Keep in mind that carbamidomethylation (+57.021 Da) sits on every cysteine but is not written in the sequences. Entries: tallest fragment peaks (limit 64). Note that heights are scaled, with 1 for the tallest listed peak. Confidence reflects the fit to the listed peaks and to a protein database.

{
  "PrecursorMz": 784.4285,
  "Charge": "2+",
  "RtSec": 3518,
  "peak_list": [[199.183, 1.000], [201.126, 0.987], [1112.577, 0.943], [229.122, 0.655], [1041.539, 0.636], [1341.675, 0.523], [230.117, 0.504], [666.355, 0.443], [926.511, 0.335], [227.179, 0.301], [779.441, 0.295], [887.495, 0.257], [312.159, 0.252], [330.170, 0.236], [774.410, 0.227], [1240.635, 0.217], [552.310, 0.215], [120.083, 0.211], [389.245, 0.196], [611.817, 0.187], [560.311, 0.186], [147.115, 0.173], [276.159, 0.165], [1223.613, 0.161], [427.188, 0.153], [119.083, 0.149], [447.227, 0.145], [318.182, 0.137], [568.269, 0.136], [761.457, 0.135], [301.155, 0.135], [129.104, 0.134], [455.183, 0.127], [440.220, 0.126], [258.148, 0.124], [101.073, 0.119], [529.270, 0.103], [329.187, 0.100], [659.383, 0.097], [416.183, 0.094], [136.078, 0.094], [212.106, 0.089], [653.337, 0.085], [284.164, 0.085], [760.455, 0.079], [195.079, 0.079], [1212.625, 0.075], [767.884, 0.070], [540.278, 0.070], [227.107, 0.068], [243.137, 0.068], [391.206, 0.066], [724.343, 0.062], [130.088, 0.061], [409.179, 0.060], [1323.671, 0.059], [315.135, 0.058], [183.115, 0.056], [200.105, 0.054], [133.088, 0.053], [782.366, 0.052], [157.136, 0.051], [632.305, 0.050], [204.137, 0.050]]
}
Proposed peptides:
  LIEN(-nh3)DIIDVLENGK (likely, 70%)
Precursor neutral mass: 1566.842 Da
Ion assignments: 147.115 [y1 +K] | 204.137 [y2 +G] | 318.182 [y3 +N] | 447.227 [y4 +E] | 560.311 [y5 +L] | 659.383 [y6 +V] | 774.410 [y7 +D] | 887.495 [y8 +I] | 1212.625 [y11 +N(-nh3)DI] | 1341.675 [y12 +E] | 227.179 [b2 +LI] | 568.269 [b5 +EN(-nh3)D] | 129.104 [y1-H2O] | 130.088 [y1-NH3] | 301.155 [y3-NH3] | 1323.671 [y12-H2O] | 199.183 [a2] | 540.278 [a5] | 455.183 [internal IEN(-nh3)D]

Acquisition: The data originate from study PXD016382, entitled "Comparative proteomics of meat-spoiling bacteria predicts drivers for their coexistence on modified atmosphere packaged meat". Sample details: material: bacterial cells; medium: meat simulation medium; time: exponential growth phase. Digestion of the proteins employed trypsin. MS instrument: Q Exactive HF-X | fragmentation: HCD.